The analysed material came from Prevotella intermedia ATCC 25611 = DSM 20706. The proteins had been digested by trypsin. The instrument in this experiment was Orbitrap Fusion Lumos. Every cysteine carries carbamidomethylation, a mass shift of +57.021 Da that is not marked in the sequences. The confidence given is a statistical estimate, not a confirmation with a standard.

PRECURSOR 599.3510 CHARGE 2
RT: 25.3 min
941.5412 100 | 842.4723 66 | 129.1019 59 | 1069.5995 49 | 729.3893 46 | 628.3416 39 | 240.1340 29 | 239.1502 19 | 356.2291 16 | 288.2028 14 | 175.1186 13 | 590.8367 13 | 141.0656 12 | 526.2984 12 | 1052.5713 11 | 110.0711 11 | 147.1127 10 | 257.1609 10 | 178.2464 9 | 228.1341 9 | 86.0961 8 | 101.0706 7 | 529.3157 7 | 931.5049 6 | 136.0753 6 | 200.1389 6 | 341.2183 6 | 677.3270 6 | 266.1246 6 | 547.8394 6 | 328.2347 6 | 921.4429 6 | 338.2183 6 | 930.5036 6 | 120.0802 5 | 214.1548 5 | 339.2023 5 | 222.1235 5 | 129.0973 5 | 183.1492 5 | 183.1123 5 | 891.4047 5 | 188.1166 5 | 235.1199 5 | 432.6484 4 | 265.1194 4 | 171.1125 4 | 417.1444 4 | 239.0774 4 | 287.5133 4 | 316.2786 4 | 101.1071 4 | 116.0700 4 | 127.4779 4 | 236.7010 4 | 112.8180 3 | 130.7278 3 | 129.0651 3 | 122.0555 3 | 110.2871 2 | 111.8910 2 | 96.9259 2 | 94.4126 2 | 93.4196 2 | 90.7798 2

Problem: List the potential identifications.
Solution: KQVITPNELR (confidence 99%)

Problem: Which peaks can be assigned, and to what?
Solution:
m/z 941.5412: y_8
m/z 842.4723: y_7
m/z 1069.5995: y_9
m/z 729.3893: y_6
m/z 628.3416: y_5
m/z 240.1340: b_2-NH3
m/z 239.1502: b_2-H2O
m/z 356.2291: b_3
m/z 288.2028: y_2
m/z 175.1186: y_1
m/z 590.8367: precursor-NH3^2
m/z 526.2984: y_9-H2O^2
m/z 1052.5713: y_9-NH3
m/z 257.1609: b_2
m/z 228.1341: internal-QV
m/z 86.0961: immonium L/I
m/z 101.0706: immonium Q
m/z 200.1389: internal-QV-CO
m/z 341.2183: internal-QVI
m/z 328.2347: a_3
m/z 338.2183: b_3-H2O
m/z 339.2023: b_3-NH3
m/z 101.1071: a_1

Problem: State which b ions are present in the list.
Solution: b2 and b3.